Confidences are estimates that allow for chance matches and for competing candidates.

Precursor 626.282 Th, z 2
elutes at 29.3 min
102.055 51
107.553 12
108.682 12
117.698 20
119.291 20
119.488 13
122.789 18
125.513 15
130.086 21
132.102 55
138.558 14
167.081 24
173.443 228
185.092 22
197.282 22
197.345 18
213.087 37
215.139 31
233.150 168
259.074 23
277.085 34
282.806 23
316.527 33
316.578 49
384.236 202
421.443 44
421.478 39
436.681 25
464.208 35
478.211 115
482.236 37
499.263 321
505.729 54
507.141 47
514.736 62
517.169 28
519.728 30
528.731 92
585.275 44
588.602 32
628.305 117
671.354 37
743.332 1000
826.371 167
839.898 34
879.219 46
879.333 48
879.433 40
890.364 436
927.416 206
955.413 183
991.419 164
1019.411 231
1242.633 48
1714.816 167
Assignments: [(102.055, "E immonium"), (132.102, "y1"), (215.139, "y2-H2O"), (233.150, "y2"), (259.074, "int. M[+15.9949]E-H2O"), (277.085, "int. M[+15.9949]E"), (384.236, "b3"), (436.681, "b7-H2O^2"), (482.236, "b4-NH3"), (499.263, "b4"), (507.141, "int. DEDM[+15.9949]"), (628.305, "b5"), (743.332, "b6"), (826.371, "b7-CH4SO"), (890.364, "b7"), (955.413, "b8-CH4SO"), (991.419, "a8"), (1019.411, "b8")]
Hits: {"RVQDEDM[+15.9949]ETL": "secure"}
Calculated monoisotopic mass: 1250.5449 Da | Matched intensity: 65% | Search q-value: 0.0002 | Organism: Homo sapiens | Residues the ladder does not order: R1-Q3

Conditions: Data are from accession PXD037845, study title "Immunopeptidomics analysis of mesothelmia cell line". This sample is of Homo sapiens origin. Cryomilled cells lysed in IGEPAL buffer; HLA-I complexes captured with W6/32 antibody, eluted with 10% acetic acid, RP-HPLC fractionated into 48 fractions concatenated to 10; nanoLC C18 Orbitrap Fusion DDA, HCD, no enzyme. The samples were not digested with a protease. Acquired on Orbitrap Fusion.